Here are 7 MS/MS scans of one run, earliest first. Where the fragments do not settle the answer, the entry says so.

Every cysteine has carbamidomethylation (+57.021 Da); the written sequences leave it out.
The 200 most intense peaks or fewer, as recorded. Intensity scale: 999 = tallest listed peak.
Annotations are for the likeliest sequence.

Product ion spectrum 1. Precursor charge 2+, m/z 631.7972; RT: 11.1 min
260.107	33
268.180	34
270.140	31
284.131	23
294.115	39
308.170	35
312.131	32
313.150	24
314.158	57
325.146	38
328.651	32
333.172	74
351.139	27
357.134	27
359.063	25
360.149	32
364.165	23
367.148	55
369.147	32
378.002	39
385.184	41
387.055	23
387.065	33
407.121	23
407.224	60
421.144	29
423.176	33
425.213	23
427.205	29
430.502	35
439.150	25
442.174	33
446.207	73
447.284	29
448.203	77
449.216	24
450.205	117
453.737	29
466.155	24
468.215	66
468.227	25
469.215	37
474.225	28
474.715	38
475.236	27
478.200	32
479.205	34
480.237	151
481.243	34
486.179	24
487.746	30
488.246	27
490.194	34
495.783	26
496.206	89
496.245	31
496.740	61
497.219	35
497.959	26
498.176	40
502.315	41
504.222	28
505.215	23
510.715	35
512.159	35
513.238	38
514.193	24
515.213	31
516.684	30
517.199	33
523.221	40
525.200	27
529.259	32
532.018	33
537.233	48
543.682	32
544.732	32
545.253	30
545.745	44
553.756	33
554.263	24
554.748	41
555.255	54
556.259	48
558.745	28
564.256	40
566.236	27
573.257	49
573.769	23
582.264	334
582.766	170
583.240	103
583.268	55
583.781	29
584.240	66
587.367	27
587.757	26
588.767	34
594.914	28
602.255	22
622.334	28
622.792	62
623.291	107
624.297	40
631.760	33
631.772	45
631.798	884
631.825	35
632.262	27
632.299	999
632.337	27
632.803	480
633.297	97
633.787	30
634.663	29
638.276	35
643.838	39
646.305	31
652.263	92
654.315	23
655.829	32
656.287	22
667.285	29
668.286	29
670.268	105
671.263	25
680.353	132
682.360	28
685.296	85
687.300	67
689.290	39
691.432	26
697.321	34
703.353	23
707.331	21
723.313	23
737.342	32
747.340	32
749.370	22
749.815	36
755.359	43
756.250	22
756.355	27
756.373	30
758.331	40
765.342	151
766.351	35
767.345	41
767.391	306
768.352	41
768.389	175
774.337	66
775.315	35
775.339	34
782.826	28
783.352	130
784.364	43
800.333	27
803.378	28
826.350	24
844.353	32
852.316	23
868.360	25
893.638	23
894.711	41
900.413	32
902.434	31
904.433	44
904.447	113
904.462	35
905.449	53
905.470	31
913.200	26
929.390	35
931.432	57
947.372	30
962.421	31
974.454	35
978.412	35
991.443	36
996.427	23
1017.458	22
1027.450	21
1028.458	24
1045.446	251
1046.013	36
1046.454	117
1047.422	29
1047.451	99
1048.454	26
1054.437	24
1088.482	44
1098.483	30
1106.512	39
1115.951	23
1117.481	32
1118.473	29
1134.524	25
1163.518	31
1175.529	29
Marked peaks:
* 333.172 = y3
* 480.237 = y4
* 680.353 = y6
* 767.391 = y7
* 904.447 = y8
* 496.245 = y9²⁺
* 1106.512 = y10
* 553.756 = y10²⁺
* 1163.518 = y11
* 582.264 = y11²⁺
* 496.206 = b5
* 583.240 = b6
* 670.268 = b7
* 783.352 = b8
* 1045.446 = b10
* 523.221 = b10²⁺
* 558.745 = b11²⁺
* 749.370 = y7-H2O
* 974.454 = y9-NH3
* 1088.482 = y10-H2O
* 545.253 = y10-NH3²⁺
* 573.257 = y11-H2O²⁺
* 478.200 = b5-H2O
* 652.263 = b7-H2O
* 765.342 = b8-H2O
* 1027.450 = b10-H2O
* 1098.483 = b11-H2O
* 468.215 = a5
* 755.359 = a8
* 1017.458 = a10
* 622.792 = precursor-H2O²⁺
* 623.291 = precursor-NH3²⁺
* 631.798 = precursor²⁺
* 425.213 = HSSI internal
* 469.215 = a5 iso1
* 481.243 = y4 iso1
* 554.263 = y10²⁺ iso1
* 582.766 = y11²⁺ iso1
* 583.268 = y11²⁺ iso2
* 584.240 = b6 iso1
* 632.299 = precursor²⁺ iso1
* 632.803 = precursor²⁺ iso2
* 766.351 = b8-H2O iso1
* 768.389 = y7 iso1
* 905.449 = y8 iso1
* 1028.458 = b10-H2O iso1
* 1046.454 = b10 iso1
* 1047.451 = b10 iso2
* 1048.454 = b10 iso3
Best hit: VGDSHSSIFDAK
Probability: 0.99

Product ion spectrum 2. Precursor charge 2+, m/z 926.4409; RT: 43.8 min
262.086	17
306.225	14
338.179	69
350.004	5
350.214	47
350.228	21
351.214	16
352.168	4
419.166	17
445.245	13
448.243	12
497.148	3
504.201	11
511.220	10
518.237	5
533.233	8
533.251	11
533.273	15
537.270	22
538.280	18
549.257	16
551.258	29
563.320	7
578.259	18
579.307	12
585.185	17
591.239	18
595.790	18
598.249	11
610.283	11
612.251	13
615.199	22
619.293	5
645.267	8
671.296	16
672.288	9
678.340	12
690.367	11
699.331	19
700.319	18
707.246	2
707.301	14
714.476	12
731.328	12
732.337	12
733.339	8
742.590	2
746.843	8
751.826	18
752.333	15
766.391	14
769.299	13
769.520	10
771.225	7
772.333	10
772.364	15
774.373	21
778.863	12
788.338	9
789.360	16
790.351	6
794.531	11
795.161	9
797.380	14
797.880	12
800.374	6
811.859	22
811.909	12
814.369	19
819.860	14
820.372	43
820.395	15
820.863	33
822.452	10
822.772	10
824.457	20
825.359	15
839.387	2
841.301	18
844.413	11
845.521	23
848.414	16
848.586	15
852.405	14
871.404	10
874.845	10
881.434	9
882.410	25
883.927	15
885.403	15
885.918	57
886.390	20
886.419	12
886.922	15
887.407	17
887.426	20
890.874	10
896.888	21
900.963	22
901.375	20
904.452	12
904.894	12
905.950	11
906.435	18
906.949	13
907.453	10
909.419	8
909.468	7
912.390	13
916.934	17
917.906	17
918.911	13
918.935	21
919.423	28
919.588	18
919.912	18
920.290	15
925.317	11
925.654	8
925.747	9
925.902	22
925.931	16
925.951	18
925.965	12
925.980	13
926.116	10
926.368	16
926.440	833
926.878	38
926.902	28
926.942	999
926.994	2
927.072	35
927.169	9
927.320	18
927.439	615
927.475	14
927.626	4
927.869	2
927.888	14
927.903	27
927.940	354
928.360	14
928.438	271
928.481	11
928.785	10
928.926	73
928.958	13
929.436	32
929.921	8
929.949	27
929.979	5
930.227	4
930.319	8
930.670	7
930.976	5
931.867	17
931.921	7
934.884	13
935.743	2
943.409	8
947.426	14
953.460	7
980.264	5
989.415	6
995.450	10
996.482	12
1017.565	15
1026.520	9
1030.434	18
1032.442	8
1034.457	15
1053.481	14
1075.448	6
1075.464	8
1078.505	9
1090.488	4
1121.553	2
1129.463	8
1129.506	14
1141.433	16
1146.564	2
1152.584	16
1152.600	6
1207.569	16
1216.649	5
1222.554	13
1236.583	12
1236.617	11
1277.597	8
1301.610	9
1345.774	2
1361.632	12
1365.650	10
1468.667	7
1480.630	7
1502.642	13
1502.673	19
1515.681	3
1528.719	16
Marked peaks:
* 338.179 = y2
* 814.369 = y6
* 943.409 = y7
* 1030.434 = y8
* 1129.506 = y9
* 1502.673 = y12
* 751.826 = y12²⁺
* 820.372 = y13²⁺
* 350.214 = b3
* 822.452 = b7
* 909.468 = b8
* 839.387 = b14²⁺
* 533.233 = y4-NH3
* 811.859 = y13-NH3²⁺
* 1121.553 = b10-H2O
* 926.440 = precursor²⁺
* 351.214 = b3 iso1
* 752.333 = y12²⁺ iso1
* 926.942 = precursor²⁺ iso1
Best hit: VIHPEFVSETYPDYR
Probability: 0.70

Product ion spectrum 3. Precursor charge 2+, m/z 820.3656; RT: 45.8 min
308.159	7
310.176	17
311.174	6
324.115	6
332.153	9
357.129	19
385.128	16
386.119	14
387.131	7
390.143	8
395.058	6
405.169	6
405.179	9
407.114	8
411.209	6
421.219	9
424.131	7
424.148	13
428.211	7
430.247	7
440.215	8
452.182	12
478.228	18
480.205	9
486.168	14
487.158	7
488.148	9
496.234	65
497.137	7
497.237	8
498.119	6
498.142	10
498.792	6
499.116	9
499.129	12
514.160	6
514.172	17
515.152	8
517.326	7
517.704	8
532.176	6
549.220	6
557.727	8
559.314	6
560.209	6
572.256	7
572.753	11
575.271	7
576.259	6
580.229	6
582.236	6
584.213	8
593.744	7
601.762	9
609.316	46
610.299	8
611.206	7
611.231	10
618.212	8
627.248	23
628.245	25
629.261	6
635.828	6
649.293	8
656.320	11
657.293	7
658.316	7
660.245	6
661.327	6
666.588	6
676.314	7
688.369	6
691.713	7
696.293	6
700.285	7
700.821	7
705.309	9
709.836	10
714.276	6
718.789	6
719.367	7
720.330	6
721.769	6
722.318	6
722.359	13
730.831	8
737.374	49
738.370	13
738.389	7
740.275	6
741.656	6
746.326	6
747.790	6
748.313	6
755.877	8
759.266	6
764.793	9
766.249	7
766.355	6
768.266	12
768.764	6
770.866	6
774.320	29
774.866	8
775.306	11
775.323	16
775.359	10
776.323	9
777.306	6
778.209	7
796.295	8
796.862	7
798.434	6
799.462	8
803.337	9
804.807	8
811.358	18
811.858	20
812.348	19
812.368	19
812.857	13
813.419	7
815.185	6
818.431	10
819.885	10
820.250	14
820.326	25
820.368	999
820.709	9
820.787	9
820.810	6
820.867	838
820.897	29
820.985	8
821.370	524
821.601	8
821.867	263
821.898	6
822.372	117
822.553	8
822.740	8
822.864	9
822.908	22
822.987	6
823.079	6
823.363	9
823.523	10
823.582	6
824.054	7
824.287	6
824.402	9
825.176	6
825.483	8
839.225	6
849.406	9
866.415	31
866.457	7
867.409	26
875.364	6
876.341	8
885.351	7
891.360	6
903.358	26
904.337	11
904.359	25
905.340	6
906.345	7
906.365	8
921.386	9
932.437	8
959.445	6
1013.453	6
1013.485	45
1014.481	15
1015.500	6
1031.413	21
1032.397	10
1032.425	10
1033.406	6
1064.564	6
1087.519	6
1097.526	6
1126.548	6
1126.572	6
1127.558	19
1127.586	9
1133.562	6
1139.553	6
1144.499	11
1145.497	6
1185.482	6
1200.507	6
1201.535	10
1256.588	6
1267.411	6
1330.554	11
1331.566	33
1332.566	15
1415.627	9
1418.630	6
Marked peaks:
* 310.176 = y2
* 496.234 = y4
* 609.316 = y5
* 737.374 = y6
* 866.415 = y7
* 1013.485 = y8
* 1126.572 = y9
* 514.172 = b4
* 627.248 = b5
* 774.320 = b6
* 903.358 = b7
* 1031.413 = b8
* 1144.499 = b9
* 1330.554 = b11
* 478.228 = y4-H2O
* 719.367 = y6-H2O
* 610.299 = y10-H2O²⁺
* 385.128 = b3-H2O
* 497.137 = b4-NH3
* 885.351 = b7-H2O
* 486.168 = a4
* 746.326 = a6
* 875.364 = a7
* 811.358 = precursor-H2O²⁺
* 820.368 = precursor²⁺
* 405.169 = FEQ internal
* 428.211 = EQLG internal
* 497.237 = y4 iso1
* 738.370 = y6 iso1
* 775.323 = b6 iso1
* 776.323 = b6 iso2
* 811.858 = precursor-H2O²⁺ iso1
* 904.359 = b7 iso1
* 1014.481 = y8 iso1
* 1032.425 = b8 iso1
* 1145.497 = b9 iso1
Best hit: QNCE[-18.0106]LFEQLGEYK
Probability: 0.70

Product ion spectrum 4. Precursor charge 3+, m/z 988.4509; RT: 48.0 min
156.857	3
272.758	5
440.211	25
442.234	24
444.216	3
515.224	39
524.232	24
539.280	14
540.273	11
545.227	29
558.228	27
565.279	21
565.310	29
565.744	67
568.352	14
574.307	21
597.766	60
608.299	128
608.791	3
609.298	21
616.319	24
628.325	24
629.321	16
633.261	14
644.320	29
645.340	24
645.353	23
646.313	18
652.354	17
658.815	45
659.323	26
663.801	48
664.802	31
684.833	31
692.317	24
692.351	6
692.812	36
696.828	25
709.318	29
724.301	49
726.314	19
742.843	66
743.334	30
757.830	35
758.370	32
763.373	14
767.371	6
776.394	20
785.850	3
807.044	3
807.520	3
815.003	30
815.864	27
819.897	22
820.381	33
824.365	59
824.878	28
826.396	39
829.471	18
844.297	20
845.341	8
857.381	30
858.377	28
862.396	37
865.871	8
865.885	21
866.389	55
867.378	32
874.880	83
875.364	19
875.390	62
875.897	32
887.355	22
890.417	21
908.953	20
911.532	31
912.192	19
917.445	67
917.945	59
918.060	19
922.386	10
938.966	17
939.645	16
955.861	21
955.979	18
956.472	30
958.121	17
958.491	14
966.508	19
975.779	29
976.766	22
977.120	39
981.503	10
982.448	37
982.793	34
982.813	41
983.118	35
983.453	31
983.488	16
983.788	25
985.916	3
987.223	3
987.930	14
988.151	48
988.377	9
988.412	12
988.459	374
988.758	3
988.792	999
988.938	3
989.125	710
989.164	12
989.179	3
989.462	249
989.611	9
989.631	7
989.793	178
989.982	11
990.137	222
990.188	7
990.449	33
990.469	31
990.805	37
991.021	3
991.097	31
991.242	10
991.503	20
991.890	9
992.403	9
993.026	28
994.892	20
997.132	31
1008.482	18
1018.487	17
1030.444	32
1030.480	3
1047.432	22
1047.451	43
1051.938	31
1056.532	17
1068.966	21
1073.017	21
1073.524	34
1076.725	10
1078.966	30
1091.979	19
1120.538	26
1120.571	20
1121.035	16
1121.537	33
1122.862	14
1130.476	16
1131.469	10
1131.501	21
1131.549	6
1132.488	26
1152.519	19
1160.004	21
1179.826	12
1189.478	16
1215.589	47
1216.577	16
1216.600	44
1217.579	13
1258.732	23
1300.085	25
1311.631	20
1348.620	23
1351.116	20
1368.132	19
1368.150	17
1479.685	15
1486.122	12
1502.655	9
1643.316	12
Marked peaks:
* 574.307 = y5
* 645.353 = y6
* 829.471 = y8
* 1215.589 = y11
* 608.299 = y11²⁺
* 658.815 = y12²⁺
* 1479.685 = y13
* 917.445 = y17²⁺
* 1120.538 = y21²⁺
* 724.301 = b6
* 1130.476 = b10
* 565.744 = b10²⁺
* 663.801 = b12²⁺
* 692.317 = b13²⁺
* 742.843 = b14²⁺
* 824.365 = b15²⁺
* 874.880 = b16²⁺
* 1160.004 = b21²⁺
* 628.325 = y6-NH3
* 565.279 = b11-H3PO4²⁺
* 815.864 = b15-NH3²⁺
* 865.885 = b16-H2O²⁺
* 866.389 = b16-NH3²⁺
* 938.966 = b18-H3PO4²⁺
* 1300.085 = b24-H2O²⁺
* 982.448 = precursor-H2O³⁺
* 988.459 = precursor³⁺
* 442.234 = QGQK internal
* 659.323 = y12²⁺ iso1
* 692.812 = b13²⁺ iso1
* 917.945 = y17²⁺ iso1
* 988.792 = precursor³⁺ iso1
* 989.125 = precursor³⁺ iso2
* 989.462 = precursor³⁺ iso3
* 1121.035 = y21²⁺ iso1
* 1121.537 = y21²⁺ iso2
* 1216.600 = y11 iso1
Best hit: T[+79.9663]QGQKTPPPDPVGTYTPECALALNEAK
Probability: 0.60
Could also be: TQGQKT[+79.9663]PPPDPVGTYTPECALALNEAK (confidence 0.20)

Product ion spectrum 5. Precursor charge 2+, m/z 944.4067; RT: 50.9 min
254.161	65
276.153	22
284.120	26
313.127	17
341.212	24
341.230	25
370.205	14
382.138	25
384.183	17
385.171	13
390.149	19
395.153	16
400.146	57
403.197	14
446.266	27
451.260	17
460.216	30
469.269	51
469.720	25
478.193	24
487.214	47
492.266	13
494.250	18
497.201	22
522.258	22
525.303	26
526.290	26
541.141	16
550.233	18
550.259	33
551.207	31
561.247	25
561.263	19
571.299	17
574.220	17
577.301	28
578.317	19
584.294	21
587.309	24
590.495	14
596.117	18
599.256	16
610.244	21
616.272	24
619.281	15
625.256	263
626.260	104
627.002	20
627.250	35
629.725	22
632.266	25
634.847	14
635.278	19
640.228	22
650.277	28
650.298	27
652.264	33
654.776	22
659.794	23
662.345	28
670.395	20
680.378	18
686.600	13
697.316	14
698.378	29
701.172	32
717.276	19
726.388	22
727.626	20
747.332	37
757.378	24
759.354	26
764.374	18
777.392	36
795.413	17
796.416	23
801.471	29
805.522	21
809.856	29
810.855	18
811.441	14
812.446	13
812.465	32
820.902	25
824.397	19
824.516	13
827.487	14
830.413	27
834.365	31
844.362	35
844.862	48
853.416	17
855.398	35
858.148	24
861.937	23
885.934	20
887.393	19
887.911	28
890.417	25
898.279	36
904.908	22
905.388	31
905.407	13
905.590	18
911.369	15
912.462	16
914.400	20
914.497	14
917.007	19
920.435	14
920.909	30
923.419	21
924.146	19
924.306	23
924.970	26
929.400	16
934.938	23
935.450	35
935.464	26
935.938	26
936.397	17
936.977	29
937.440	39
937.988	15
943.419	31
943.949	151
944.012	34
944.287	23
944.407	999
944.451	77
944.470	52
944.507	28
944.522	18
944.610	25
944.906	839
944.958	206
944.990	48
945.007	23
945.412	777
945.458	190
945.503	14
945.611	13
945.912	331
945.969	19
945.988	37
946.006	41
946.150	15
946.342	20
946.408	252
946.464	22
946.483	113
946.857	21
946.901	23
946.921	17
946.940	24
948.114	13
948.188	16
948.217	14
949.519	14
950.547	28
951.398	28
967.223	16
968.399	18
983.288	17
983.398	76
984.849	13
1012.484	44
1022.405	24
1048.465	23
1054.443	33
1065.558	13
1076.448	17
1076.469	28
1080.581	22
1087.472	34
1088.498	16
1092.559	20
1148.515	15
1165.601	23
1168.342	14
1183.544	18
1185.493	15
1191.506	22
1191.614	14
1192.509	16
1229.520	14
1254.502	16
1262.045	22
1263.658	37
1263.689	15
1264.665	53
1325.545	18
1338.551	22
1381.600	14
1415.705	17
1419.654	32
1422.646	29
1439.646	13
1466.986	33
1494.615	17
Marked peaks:
* 276.153 = y2
* 983.398 = y8
* 1054.443 = y9
* 1191.506 = y10
* 1338.551 = y11
* 844.362 = y14²⁺
* 550.259 = b5
* 697.316 = b6
* 834.365 = b7
* 905.388 = b8
* 284.120 = b3-H2O
* 887.393 = b8-H2O
* 944.407 = precursor²⁺
* 844.862 = y14²⁺ iso1
* 1192.509 = y10 iso1
Best hit: AETFTFHADMCTLSEK
Probability: 0.70

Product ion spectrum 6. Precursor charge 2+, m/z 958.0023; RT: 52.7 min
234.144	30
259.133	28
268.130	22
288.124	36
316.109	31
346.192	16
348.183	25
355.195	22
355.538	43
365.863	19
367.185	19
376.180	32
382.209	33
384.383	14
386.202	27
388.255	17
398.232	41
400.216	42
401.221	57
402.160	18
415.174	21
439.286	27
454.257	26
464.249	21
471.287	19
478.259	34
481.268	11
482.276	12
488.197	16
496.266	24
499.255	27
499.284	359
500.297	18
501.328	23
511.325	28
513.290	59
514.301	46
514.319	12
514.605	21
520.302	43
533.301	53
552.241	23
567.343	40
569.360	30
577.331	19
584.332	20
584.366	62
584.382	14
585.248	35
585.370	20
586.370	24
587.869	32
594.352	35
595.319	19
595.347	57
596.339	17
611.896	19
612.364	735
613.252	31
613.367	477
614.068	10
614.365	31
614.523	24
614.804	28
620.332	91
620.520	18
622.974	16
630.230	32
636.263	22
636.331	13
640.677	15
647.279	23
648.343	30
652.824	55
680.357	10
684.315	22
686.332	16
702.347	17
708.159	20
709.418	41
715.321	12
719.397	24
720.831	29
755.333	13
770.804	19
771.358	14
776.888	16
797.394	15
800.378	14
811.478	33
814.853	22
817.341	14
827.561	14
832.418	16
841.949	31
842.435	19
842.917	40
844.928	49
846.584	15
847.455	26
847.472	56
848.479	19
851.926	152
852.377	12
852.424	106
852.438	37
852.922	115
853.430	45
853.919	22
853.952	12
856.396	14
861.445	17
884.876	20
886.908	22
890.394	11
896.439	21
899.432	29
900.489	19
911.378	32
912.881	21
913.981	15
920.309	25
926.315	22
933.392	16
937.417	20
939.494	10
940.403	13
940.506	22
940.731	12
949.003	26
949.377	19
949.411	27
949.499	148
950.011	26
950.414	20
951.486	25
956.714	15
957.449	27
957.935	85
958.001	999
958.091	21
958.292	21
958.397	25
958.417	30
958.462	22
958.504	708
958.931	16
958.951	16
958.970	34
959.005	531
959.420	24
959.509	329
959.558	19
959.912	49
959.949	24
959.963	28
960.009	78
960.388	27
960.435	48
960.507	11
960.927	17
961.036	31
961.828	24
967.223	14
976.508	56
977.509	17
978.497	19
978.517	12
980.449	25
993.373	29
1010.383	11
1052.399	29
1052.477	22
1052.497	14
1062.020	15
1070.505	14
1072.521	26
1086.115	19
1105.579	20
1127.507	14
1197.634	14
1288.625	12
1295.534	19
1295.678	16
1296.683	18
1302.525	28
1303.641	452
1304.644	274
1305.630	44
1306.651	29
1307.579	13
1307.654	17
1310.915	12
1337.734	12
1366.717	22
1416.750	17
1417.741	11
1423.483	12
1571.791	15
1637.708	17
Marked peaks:
* 234.144 = y2
* 533.301 = y4
* 620.332 = y5
* 719.397 = y6
* 847.472 = y7
* 976.508 = y8
* 1303.641 = y11
* 1416.750 = y12
* 851.926 = y15²⁺
* 499.284 = b5
* 612.364 = b6
* 709.418 = b7
* 939.494 = b9
* 1295.678 = b12
* 842.917 = y15-H2O²⁺
* 481.268 = b5-H2O
* 594.352 = b6-H2O
* 595.347 = b6-NH3
* 471.287 = a5
* 949.003 = precursor-H2O²⁺
* 949.499 = precursor-NH3²⁺
* 958.001 = precursor²⁺
* 386.202 = VTGQ internal
* 400.216 = TGQI internal
* 488.197 = TEEQ internal
* 585.248 = PTEEQ internal
* 684.315 = PTEEQV internal
* 613.367 = b6 iso1
* 614.365 = b6 iso2
* 848.479 = y7 iso1
* 852.424 = y15²⁺ iso1
* 852.922 = y15²⁺ iso2
* 853.430 = y15²⁺ iso3
* 977.509 = y8 iso1
* 978.517 = y8 iso2
* 1296.683 = b12 iso1
* 1304.644 = y11 iso1
Best hit: LVTGQIPTEEQVSWLSK
Probability: 0.99

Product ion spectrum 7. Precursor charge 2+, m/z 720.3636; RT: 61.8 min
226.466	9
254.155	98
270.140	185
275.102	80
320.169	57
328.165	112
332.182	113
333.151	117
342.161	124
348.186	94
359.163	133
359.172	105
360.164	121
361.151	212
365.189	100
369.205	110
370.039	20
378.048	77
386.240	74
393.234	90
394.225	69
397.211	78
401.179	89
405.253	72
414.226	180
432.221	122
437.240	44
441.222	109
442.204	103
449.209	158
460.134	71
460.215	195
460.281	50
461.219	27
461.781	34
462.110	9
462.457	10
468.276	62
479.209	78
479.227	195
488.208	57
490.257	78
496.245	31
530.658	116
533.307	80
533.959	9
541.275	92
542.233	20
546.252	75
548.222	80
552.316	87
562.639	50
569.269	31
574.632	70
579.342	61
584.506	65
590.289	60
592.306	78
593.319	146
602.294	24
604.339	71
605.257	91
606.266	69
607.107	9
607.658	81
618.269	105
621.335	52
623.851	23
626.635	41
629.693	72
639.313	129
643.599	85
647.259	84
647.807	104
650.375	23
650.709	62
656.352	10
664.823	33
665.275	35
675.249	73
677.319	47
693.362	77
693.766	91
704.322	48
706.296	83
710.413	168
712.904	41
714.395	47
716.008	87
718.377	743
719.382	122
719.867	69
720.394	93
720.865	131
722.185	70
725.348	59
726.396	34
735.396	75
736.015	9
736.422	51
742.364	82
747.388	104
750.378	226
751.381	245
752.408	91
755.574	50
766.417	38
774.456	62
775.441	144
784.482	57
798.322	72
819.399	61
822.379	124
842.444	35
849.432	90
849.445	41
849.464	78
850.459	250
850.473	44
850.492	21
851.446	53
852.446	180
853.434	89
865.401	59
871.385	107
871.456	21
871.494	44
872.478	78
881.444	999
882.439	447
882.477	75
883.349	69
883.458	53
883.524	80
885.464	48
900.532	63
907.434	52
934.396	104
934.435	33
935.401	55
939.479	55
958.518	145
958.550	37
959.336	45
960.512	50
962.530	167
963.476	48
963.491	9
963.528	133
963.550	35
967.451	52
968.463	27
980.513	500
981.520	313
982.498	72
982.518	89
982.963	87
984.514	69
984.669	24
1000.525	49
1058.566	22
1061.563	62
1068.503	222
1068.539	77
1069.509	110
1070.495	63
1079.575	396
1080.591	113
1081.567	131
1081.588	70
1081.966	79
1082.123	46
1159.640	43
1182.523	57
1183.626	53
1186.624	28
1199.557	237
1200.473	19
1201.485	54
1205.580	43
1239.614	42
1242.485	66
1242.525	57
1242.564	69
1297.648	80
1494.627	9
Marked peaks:
* 621.335 = y5
* 718.377 = y6
* 881.444 = y7
* 441.222 = y7²⁺
* 980.513 = y8
* 1079.575 = y9
* 1239.614 = y10
* 361.151 = b3
* 460.215 = b4
* 819.399 = b7
* 432.221 = y7-H2O²⁺
* 963.476 = y8-NH3
* 1061.563 = y9-H2O
* 442.204 = b4-H2O
* 541.275 = b5-H2O
* 704.322 = b6-H2O
* 333.151 = a3
* 359.172 = CVV internal
* 461.219 = b4 iso1
* 719.382 = y6 iso1
* 981.520 = y8 iso1
* 982.518 = y8 iso2
Best hit: SLCVVYPLDFAR
Probability: 0.80

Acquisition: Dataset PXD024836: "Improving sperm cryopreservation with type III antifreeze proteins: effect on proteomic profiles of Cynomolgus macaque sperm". Experimental condition: organism: Macaca fascicularis; material: sperm. The digestion used trypsin. Instrument for these spectra: timsTOF Pro.